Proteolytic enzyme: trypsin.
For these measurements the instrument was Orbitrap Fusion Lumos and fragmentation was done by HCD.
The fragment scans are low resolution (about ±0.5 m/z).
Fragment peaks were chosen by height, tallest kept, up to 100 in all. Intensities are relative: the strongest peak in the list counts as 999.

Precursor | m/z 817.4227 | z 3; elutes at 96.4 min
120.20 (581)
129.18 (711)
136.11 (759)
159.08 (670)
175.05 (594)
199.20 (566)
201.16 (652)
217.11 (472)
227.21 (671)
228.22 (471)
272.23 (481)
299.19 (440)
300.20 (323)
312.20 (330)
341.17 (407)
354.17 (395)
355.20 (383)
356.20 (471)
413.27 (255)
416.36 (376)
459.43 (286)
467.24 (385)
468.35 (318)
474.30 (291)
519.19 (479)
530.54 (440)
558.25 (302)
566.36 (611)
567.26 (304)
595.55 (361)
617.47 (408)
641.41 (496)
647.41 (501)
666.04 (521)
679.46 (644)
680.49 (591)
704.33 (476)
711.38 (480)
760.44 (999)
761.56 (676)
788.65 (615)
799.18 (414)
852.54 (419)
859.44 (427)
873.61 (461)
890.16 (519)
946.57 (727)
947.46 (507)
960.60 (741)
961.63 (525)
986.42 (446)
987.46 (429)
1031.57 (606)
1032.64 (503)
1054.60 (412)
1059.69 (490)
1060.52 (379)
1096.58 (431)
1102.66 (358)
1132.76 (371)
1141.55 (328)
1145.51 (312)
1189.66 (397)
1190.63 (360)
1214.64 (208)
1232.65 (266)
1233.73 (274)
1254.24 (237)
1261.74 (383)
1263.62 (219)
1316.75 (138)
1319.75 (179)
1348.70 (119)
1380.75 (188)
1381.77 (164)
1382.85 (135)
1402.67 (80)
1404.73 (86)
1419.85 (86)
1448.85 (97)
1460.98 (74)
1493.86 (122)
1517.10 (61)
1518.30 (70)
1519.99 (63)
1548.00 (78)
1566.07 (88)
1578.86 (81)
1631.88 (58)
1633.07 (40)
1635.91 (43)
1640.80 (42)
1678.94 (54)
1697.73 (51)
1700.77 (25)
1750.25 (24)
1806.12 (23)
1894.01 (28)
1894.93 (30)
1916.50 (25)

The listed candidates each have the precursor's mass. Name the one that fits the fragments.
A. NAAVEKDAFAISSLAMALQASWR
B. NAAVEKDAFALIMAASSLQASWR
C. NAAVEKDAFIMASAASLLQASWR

Option C: NAAVEKDAFIMASAASLLQASWR. Ion matches (b and y): 11 for A, 9 for B and 19 for C.

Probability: 99%
Assigned peaks:
y1	175.05
y4	519.19
y5	647.41
y6	760.44
y7	873.61
y8	960.60
y9	1031.57
y10	1102.66
y11	1189.66
y11(2+)	595.55
b4	356.20
b9	946.57
b10	1059.69
b10(2+)	530.54
b12	1261.74
b13	1348.70
b14	1419.85
b5-H2O	467.24
b7-NH3	711.38
b14-NH3	1402.67
a12	1233.73
imm(F)	120.20
imm(W)	159.08
b9 isotope	947.46
y8 isotope	961.63
y9 isotope	1032.64
b10 isotope	1060.52